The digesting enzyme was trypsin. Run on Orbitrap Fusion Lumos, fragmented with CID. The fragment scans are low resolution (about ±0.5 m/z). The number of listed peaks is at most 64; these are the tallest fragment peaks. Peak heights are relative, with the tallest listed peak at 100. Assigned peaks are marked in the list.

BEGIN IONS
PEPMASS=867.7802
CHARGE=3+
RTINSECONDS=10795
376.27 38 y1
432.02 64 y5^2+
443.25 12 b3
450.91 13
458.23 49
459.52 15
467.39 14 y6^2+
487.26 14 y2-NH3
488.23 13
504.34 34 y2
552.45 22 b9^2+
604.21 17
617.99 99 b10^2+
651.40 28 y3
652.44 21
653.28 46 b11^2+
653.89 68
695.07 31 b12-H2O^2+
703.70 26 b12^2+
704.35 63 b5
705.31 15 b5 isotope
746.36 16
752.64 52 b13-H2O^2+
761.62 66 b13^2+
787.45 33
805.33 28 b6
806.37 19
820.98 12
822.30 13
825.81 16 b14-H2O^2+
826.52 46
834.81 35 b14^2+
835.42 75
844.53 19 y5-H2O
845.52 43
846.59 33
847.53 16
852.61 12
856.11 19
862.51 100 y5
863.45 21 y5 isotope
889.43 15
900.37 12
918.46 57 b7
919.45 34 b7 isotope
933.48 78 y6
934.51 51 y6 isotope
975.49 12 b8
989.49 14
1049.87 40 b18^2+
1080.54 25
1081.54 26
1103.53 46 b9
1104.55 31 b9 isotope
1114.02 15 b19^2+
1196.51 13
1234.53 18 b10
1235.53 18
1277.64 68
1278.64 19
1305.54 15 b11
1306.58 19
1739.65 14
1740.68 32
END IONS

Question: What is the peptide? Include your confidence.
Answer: [TMT6plex]-AAAC[Carbamidomethyl]TTLGQMATDFAPNFQK[TMT6plex] (confident, 99%)

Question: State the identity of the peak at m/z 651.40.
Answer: m/z 651.40, ion y3, the last 3 residues (FQK), charge 1+.